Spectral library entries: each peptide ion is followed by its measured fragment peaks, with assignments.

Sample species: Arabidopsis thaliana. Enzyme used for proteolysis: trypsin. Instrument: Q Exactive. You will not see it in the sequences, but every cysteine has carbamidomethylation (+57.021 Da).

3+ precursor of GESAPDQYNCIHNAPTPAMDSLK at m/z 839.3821
775.45; 100
256.09; 99 (b3-H2O)
959.49; 74 (y9)
187.07; 63 (b2)
761.39; 60 (y7)
359.18; 52
159.08; 47 (a2)
1219.56; 46
327.13; 42 (b4-H2O)
274.10; 42 (b3)
1086.51; 41 (y19^2+)
1144.59; 36 (y11)
129.10; 35 (y1-H2O)
1056.50; 35
147.11; 35 (y1)
159.09; 34
341.15; 30 (int(PDQ))
213.09; 30 (int(PD))
120.08; 29
1281.63; 29 (y12)
1030.52; 29 (y10)
497.28; 28
347.23; 27 (y3)
1214.53; 26
1213.52; 25
141.07; 25
1145.57; 25
136.08; 24 (Y immonium)
1152.57; 24
130.09; 24 (y1-NH3)
916.45; 23
725.00; 22
233.17; 22
299.14; 20
246.09; 20
175.12; 19
754.41; 17
1038.49; 15
462.26; 12 (y4)
987.51; 12
971.94; 12 (y17-NH3^2+)
171.11; 12
1001.41; 12
415.17; 11 (int(PAMD))
1028.42; 10
1190.61; 10
572.24; 10
238.08; 10
261.16; 10
1142.47; 10
143.12; 10
981.45; 9
317.15; 9
1038.97; 9
641.33; 9 (y12^2+)
1077.99; 8 (y19-NH3^2+)
571.74; 8
216.10; 8
724.66; 8
1395.69; 8
260.20; 8 (y2)
913.37; 8
1318.63; 8
1133.59; 8
Confidence: almost certain